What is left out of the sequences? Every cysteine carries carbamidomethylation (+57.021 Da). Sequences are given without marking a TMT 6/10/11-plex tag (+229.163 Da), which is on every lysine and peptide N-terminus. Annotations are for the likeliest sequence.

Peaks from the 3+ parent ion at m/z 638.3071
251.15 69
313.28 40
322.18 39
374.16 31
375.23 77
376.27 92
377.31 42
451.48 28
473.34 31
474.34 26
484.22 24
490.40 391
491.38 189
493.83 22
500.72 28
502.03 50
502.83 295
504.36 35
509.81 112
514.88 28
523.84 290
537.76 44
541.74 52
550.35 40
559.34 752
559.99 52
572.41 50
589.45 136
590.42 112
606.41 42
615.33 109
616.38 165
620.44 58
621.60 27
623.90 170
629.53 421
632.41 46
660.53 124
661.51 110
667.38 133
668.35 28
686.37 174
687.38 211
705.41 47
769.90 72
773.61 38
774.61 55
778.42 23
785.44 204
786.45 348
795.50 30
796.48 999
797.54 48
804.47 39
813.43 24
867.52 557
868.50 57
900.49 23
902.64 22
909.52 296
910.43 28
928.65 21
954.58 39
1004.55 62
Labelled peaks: 375.23 (y3), 502.83 (y8++), 504.36 (y4), 523.84 (b6++), 559.34 (y9++ or b7++), 623.90 (b8++), 667.38 (y5), 668.35 (y5 isotope), 705.41 (b9++), 769.90 (b10++), 796.48 (y6), 797.54 (y6 isotope), 813.43 (b11++), 867.52 (y7), 868.50 (y7 isotope), 909.52 (b5), 910.43 (b5 isotope), 1004.55 (y8)
Matches:
- CYQDLHAEYESLR [99%]
Modified residues: only the fixed ones
Monoisotopic mass: 1911.8988 Da
Mass error: +0.3 ppm
Explained intensity: 49%
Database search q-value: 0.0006
Protein's organism: Homo sapiens

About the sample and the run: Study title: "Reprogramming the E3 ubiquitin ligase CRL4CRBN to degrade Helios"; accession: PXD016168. Taxon: Homo sapiens. Recorded for this sample: run type: fraction series; strain: Jurkat; material: cells; health: T-cell acute lymphoblastic leukemia cell line; time: 4 hours; tmt channels: vehicle (DMSO) x3, ALV1 1 µM, ALV2 1 µM; fraction: 13. Digestion: trypsin. Precursors were fragmented using CID; instrument: Orbitrap Fusion Lumos. Fragment masses are of low resolution, good to about 0.5 m/z.